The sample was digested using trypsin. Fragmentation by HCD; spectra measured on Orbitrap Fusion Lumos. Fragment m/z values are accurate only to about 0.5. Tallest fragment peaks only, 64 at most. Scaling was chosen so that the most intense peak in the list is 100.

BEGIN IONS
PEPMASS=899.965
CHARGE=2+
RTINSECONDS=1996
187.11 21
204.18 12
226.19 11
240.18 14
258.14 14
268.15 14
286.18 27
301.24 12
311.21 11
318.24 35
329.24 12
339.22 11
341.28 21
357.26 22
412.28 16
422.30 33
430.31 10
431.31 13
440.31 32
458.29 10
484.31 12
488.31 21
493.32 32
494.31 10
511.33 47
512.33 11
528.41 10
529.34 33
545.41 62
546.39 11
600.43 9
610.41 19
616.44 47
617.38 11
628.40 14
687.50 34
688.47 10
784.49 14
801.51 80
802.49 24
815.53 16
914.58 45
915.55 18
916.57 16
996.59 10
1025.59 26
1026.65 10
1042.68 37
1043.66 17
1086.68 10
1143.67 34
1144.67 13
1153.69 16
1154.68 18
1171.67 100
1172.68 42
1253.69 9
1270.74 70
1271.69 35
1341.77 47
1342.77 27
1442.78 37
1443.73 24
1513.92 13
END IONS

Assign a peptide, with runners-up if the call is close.
EGVATAVEQINAAGGINGK
Conf.: almost certain
Also possible: none

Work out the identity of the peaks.
y12 at 1171.67, y9 at 801.51, y13 at 1270.74, y6 at 545.41, b6-H2O at 511.33, y7 at 616.44, y14 at 1341.77, y10 at 914.58, y12 isotope at 1172.68, y11 at 1042.68, y15 at 1442.78, y13 isotope at 1271.69, y3 at 318.24, y8 at 687.50, b6 at 529.34, b5-H2O at 440.31, b3 at 286.18, y14 isotope at 1342.77, y11-NH3 at 1025.59, y9 isotope at 802.49, y15 isotope at 1443.73, b4 at 357.26, b2 at 187.11, y5 at 488.31, b7-H2O at 610.41, y12-NH3 at 1154.68, y10 isotope at 915.55, y11 isotope at 1043.66, y12-H2O at 1153.69, y9-NH3 at 784.49, b7 at 628.40, b3-H2O at 268.15, a3 at 258.14, y4 at 431.31, y16 at 1513.92, a4 at 329.24, y2 at 204.18, y3-NH3 at 301.24, b6-H2O isotope at 512.33, y7 isotope at 617.38, b4-H2O at 339.22, y6 isotope at 546.39, b5 at 458.29, a5 at 430.31, y6-NH3 at 528.41, y11-NH3 isotope at 1026.65, y8 isotope at 688.47, a7 at 600.43, y13-NH3 at 1253.69

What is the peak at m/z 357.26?
The signal at m/z 357.26 corresponds to b4, namely the first 4 residues (EGVA), charge 1+.